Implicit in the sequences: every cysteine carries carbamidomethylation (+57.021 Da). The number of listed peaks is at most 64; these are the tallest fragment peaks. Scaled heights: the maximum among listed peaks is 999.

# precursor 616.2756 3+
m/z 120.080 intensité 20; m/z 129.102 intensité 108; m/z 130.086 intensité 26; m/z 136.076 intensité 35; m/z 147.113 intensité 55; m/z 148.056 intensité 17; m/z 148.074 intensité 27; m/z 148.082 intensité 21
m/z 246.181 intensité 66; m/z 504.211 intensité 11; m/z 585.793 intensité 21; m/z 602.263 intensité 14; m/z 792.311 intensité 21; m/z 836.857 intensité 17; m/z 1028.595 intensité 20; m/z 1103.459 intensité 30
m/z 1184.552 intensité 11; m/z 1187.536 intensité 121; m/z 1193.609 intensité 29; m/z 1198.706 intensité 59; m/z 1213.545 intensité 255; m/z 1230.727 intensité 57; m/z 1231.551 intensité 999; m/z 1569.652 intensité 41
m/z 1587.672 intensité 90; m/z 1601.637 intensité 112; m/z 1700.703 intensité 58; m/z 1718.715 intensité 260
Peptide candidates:
- KMEDSVGCLETAEEVK with a sodium ion in place of a proton (+21.982 Da) (unlocalised) [tentative, 40%]
Neutral mass: 1845.805 Da
Assignments:
147.113	y1
246.181	y2
1587.672	y14
1718.715	y15
504.211	b4
1601.637	b14
1700.703	b15
129.102	y1-H2O
130.086	y1-NH3
1569.652	y14-H2O
792.311	b14-H2O(2+)

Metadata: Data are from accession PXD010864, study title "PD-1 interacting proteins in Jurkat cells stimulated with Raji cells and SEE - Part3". The sample is from Homo sapiens. Protein digestion was performed with trypsin. The experiment used Orbitrap Fusion Lumos as its mass spectrometer. Peaks come from MaxQuant's processed lists, in which most multiply charged fragments are given as 1+.